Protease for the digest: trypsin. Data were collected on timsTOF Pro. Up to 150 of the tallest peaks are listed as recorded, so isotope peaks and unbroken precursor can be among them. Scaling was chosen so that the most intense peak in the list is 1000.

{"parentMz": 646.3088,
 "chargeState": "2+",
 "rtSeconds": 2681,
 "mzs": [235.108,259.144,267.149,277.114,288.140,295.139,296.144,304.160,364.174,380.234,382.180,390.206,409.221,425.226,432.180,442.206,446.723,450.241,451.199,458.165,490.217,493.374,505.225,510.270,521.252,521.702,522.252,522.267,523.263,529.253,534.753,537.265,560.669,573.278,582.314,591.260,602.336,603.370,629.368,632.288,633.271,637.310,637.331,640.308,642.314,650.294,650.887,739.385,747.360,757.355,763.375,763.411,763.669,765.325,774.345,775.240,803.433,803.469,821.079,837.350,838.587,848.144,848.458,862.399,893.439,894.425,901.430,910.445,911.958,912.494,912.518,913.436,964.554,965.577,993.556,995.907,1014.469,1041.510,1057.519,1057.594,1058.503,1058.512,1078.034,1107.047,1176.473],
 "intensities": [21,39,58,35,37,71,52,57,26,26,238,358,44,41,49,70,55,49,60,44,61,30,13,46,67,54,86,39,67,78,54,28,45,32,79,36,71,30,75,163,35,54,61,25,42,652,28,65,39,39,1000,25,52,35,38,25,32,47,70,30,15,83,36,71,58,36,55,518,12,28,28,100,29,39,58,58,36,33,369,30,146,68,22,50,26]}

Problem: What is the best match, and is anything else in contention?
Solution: SFFFLEMNTR
Estimated probability: 0.99

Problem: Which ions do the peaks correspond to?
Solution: b2 (235.11), y2-NH3 (259.14), b3 (382.18), y3 (390.21), y7-H2O++ (446.72), y4 (521.25), b4 (529.25), y5-H2O (632.29), y5-NH3 (633.27), precursor-H2O++ (637.31), y5 (650.29), y6 (763.38), y7 (910.45), y8 (1057.52)

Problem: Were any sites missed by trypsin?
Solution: None present.

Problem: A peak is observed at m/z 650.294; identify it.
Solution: The signal at m/z 650.294 corresponds to y5, namely the last 5 residues (EMNTR), charge 1+.